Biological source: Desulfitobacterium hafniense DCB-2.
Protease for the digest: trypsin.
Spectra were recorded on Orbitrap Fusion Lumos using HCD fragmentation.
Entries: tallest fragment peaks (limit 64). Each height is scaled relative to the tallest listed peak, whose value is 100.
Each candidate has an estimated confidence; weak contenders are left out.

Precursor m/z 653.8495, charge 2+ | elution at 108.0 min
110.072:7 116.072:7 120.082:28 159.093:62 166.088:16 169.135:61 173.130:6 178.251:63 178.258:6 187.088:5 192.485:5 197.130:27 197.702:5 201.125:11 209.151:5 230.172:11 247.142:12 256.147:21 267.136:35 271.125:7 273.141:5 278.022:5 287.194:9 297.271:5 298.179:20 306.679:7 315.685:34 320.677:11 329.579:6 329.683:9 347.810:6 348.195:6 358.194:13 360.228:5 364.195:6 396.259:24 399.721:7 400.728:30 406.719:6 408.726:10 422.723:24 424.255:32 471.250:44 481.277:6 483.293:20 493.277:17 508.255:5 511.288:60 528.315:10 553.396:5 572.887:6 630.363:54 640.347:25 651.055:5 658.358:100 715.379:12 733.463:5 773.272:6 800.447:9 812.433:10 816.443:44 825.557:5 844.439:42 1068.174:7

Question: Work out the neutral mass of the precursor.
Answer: 1305.684 Da, which is the difference m/z − 1.00728 multiplied by 2.

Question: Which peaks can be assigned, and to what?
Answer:
  166.09 y_1
  267.14 y_2
  287.19 b_1
  424.26 b_2
  511.29 b_3
  658.36 b_4
  329.68 b_4(2+)
  844.44 b_5
  422.72 b_5(2+)
  471.25 b_6(2+)
  348.20 y_3-H2O
  493.28 b_3-H2O
  640.35 b_4-H2O
  320.68 b_4-H2O(2+)
  396.26 a_2
  483.29 a_3
  630.36 a_4
  816.44 a_5
  169.14 int PV-CO
  173.13 int VT-CO
  197.13 int PV
  201.13 int VT
  298.18 int PVT
  110.07 immonium H
  120.08 immonium F
  159.09 immonium W
  230.17 tag ion

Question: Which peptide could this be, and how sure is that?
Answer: [+229.1629]-GHSFWPVTF
Confidence: high, 99%
Runners-up: n/a